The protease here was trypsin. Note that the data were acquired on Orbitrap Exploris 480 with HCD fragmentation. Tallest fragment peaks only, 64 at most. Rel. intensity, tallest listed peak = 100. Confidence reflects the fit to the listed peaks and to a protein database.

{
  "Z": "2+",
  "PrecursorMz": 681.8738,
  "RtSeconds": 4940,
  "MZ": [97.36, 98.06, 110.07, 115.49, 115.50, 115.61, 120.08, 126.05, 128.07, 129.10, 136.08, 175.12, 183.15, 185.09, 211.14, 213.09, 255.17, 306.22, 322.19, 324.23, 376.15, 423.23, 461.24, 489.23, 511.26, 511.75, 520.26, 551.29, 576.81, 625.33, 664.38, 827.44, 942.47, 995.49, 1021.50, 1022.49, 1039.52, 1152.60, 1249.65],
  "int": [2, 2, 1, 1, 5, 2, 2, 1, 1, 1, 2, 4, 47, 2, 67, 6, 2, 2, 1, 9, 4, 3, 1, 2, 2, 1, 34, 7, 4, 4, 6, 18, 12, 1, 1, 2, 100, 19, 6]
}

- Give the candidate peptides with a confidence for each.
  LPLPDYIQTFR
Conf.: almost certain
Close rivals: -

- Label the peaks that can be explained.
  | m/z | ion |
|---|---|
| 120.08 | imm. F |
| 136.08 | imm. Y |
| 175.12 | y1 |
| 183.15 | a2 |
| 185.09 | int PD-CO |
| 211.14 | b2 |
| 213.09 | int PD |
| 306.22 | b3-H2O |
| 322.19 | y2 |
| 324.23 | b3 |
| 376.15 | int PDY |
| 423.23 | y3 |
| 489.23 | int LPDY |
| 511.26 | y8-H2O++ |
| 511.75 | y8-NH3++ |
| 520.26 | y8++ |
| 551.29 | y4 |
| 576.81 | y9++ |
| 625.33 | y10++ |
| 664.38 | y5 |
| 827.44 | y6 |
| 942.47 | y7 |
| 1021.50 | y8-H2O |
| 1022.49 | y8-NH3 |
| 1039.52 | y8 |
| 1152.60 | y9 |
| 1249.65 | y10 |

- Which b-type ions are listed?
  b2 and b3.

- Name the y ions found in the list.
  y1, y2, y3, y4, y5, y6, y7, y8, y9 and y10.

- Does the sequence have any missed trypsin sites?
  Zero.

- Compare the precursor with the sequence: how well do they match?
  The calculated m/z equals 681.8744; accordingly, the error equals -0.9 ppm.